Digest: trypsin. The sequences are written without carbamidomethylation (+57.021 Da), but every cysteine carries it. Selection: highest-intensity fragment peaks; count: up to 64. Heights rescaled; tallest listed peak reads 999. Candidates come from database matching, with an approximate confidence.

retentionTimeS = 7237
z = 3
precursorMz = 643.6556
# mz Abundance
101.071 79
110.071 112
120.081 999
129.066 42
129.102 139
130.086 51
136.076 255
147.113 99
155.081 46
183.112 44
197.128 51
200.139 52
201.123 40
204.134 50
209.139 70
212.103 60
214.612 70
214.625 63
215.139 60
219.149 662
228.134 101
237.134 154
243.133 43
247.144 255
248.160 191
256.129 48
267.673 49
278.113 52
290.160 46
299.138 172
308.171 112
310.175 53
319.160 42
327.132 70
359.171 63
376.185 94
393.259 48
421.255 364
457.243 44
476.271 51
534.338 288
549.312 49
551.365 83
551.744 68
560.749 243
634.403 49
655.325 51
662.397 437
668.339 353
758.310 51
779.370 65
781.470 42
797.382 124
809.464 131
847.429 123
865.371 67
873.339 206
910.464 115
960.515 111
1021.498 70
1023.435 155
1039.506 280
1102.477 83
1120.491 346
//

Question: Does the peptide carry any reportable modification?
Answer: No, none to report.

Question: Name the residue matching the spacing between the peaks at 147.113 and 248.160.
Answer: The gap comes to 101.047. The residue that fits is threonine (T), residue mass 101.048.

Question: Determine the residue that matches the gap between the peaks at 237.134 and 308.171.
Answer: For a gap of 71.037, the match is alanine (A), with residue mass 71.037.

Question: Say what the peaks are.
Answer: 101.071 immonium Q; 110.071 immonium H; 120.081 immonium F; 129.102 y1-H2O; 130.086 y1-NH3; 147.113 y1; 155.081 int PG; 209.139 a2; 237.134 b2; 248.160 y2; 256.129 int PGT; 267.673 b5^2; 290.160 b3-H2O; 308.171 b3; 393.259 a4; 421.255 b4; 476.271 y4; 534.338 b5; 551.744 y10-H2O^2; 560.749 y10^2; 634.403 a6; 662.397 b6; 781.470 a7; 809.464 b7; 865.371 y7; 1023.435 y9; 1102.477 y10-H2O; 1120.491 y10

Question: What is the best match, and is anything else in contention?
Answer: HVAILQFPGTNCDLDTK (99%)

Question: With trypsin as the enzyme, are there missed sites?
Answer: No.

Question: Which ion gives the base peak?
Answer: The peak at m/z 120.081 comes from immonium F, that is, the immonium ion of phenylalanine.